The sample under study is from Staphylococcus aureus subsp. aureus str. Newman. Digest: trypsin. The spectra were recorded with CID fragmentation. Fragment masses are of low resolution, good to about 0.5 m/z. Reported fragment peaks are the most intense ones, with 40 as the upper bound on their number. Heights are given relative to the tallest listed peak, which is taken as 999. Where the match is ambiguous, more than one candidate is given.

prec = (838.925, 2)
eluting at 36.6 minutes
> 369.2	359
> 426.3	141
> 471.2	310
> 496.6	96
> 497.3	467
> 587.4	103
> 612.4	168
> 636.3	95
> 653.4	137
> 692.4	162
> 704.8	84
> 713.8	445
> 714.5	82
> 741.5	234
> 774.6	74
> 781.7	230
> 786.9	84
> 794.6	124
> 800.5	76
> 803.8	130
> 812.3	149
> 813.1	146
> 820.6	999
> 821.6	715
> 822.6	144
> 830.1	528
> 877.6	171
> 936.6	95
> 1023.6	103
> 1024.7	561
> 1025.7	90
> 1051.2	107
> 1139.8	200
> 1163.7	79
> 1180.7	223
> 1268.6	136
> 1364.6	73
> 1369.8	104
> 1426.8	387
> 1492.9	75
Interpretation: NK[Label:13C(6)15N(2)]GTEDFK[Label:13C(6)15N(2)]EDAIQR[Label:13C(6)15N(4)]
Certainty: 99%
Matched intensity: 52% | Backbone bonds with an ion: 12 of 13 | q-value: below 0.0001 | Source protein: Allophanate hydrolase subunit 2 (NWMN_0686, A0A0H3KF20) | Location: 197-210 | Precursor neutral mass: 1675.835 Da
Peak annotations: 426.3 [y_3] | 497.3 [y_4] | 612.4 [y_5] | 636.3 [b_6-NH3] | 653.4 [b_6] | 713.8 [y_12++] | 741.5 [y_6] | 800.5 [b_7] | 830.1 [precursor-H2O++] | 877.6 [y_7] | 936.6 [b_8] | 1024.7 [y_8] | 1025.7 [y_8 iso1] | 1139.8 [y_9] | 1163.7 [b_10-NH3] | 1180.7 [b_10] | 1268.6 [y_10] | 1364.6 [b_12] | 1369.8 [y_11] | 1426.8 [y_12] | 1492.9 [b_13]